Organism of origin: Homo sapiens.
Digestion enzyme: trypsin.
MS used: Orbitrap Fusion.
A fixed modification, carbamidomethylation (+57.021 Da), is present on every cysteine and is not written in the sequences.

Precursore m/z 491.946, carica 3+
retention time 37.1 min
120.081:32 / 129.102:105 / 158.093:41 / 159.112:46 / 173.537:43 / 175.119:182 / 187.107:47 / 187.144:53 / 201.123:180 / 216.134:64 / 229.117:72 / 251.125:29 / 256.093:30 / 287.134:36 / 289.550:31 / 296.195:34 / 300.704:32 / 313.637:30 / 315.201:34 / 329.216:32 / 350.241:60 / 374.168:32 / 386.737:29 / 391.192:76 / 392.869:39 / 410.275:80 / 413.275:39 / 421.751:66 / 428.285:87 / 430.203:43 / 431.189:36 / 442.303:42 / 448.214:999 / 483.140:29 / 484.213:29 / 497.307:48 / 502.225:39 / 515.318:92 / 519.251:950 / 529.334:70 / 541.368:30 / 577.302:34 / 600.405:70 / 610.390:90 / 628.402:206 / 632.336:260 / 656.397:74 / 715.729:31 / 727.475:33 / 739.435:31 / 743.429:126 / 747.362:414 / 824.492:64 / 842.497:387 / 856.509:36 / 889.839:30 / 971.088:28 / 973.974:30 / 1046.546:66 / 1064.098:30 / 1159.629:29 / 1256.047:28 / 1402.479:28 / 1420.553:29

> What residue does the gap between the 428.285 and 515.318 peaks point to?
Peak-to-peak difference 87.033; matches serine (S), residue mass 87.032.

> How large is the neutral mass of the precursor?
First m/z − 1.00728, then × 3: 1472.816 Da.

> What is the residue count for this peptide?
14 residues long.

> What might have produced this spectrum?
VSKISLVDLAGSER
ID confidence: 99%

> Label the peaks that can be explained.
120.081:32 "unknown" / 129.102:105 "unknown" / 158.093:41 "y1-NH3" / 159.112:46 "a2" / 173.537:43 "unknown" / 175.119:182 "y1" / 187.107:47 "b2" / 187.144:53 "unknown" / 201.123:180 "internal-IS" / 216.134:64 "internal-SK" / 229.117:72 "internal-DL" / 251.125:29 "y5-H2O 2+" / 256.093:30 "unknown" / 287.134:36 "y2-NH3" / 289.550:31 "unknown" / 296.195:34 "unknown" / 300.704:32 "unknown" / 313.637:30 "unknown" / 315.201:34 "b3" / 329.216:32 "internal-SKI" / 350.241:60 "unknown" / 374.168:32 "y3-NH3" / 386.737:29 "unknown" / 391.192:76 "y3" / 392.869:39 "unknown" / 410.275:80 "b4-H2O" / 413.275:39 "internal-ISLV" / 421.751:66 "b8 2+" / 428.285:87 "b4" / 430.203:43 "y4-H2O" / 431.189:36 "y4-NH3" / 442.303:42 "internal-KISL" / 448.214:999 "y4" / 483.140:29 "unknown" / 484.213:29 "unknown" / 497.307:48 "b5-H2O" / 502.225:39 "y5-NH3" / 515.318:92 "b5" / 519.251:950 "y5" / 529.334:70 "unknown" / 541.368:30 "unknown" / 577.302:34 "unknown" / 600.405:70 "a6" / 610.390:90 "b6-H2O" / 628.402:206 "b6" / 632.336:260 "y6" / 656.397:74 "unknown" / 715.729:31 "unknown" / 727.475:33 "b7" / 739.435:31 "unknown" / 743.429:126 "unknown" / 747.362:414 "y7" / 824.492:64 "b8-H2O" / 842.497:387 "b8" / 856.509:36 "unknown" / 889.839:30 "unknown" / 971.088:28 "unknown" / 973.974:30 "unknown" / 1046.546:66 "y10" / 1064.098:30 "unknown" / 1159.629:29 "y11" / 1256.047:28 "unknown" / 1402.479:28 "unknown" / 1420.553:29 "unknown"

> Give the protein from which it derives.
Kinesin-like protein KIF1C (KIF1C, O43896), residues 241 to 254; number of other genes with the same peptide: 2.